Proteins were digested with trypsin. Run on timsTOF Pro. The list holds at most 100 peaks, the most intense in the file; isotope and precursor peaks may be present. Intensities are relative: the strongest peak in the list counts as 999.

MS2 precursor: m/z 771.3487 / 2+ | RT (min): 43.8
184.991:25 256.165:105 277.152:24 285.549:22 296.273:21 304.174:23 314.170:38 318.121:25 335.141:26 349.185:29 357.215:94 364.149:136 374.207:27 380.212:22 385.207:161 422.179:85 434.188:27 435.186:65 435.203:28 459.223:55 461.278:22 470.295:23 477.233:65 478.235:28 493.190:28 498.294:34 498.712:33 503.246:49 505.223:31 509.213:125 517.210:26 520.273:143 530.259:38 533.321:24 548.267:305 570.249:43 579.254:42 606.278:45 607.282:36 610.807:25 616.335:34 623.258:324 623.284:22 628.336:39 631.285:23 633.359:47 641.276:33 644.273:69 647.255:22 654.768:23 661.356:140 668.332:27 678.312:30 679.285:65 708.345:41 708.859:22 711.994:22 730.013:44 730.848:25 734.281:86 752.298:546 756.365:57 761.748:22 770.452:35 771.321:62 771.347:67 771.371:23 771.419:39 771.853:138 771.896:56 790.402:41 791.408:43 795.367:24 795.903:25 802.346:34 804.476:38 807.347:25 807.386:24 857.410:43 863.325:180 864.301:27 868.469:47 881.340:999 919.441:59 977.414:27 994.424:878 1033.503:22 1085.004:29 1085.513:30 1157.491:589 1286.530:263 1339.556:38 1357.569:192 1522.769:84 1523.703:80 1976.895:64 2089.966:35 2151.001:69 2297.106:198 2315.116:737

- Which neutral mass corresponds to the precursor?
  1540.683 Da, found by subtracting 1.00728 from the m/z and multiplying the difference by 2.

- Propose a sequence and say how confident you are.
  ALAEYLEENSSC[Carbamidomethyl]R, very high, 99%

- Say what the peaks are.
  b3: 256.165
internal YL: 277.152
internal LAE: 314.170
y2-NH3: 318.121
a4: 357.215
internal AEY: 364.149
b4: 385.207
y3: 422.179
internal LAEY: 477.233
internal LAEY iso1: 478.235
y4: 509.213
a5: 520.273
b5-H2O: 530.259
b5: 548.267
y9-H2O^2: 570.249
y9^2: 579.254
y5: 623.258
a6: 633.359
b6: 661.356
y11^2: 679.285
y6-H2O: 734.281
y6: 752.298
precursor^2: 771.347
b7: 790.402
y7-H2O: 863.325
y7: 881.340
b8: 919.441
y8: 994.424
y9: 1157.491
y10: 1286.530
y11-H2O: 1339.556
y11: 1357.569

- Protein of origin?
  Complement component C8 beta chain (C8B, A0A673Z7Z7, Salmo trutta), residues 490 to 502.

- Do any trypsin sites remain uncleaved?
  No site was missed.